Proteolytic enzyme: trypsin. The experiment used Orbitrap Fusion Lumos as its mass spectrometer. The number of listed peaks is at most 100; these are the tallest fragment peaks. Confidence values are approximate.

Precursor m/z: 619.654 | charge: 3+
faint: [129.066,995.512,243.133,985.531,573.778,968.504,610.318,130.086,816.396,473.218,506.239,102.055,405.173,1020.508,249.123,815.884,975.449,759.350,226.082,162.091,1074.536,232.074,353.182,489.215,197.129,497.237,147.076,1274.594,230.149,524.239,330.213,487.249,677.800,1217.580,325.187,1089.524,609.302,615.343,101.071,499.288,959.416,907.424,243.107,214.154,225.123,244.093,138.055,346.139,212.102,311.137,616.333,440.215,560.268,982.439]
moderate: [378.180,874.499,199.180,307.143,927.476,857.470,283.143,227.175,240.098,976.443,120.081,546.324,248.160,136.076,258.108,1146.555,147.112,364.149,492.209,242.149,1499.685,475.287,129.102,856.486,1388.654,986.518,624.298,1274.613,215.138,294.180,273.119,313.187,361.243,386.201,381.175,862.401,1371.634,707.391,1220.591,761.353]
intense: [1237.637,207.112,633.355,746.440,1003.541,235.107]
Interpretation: LLLENGAGINTHSNEFK
Probability correct: 99%
Next best: -
PTMs: none | Calculated mass: 1855.9428 Da | Backbone bonds with an ion: 13 of 16 | Observed mass: 1855.940 Da
Assigned peaks: 102.055 (E immonium), 120.081 (F immonium), 129.102 (y1-H2O), 130.086 (y1-NH3), 147.112 (y1), 199.180 (a2), 227.175 (b2), 294.180 (y2), 573.778 (y10++), 609.302 (y11++), 624.298 (y5), 759.350 (y14++), 761.353 (y6), 815.884 (y15++), 862.401 (y7), 959.416 (y8-NH3), 976.443 (y8), 1089.524 (y9), 1146.555 (y10), 1217.580 (y11), 1274.613 (y12), 1371.634 (y13-NH3), 1388.654 (y13), 1499.685 (y14-H2O)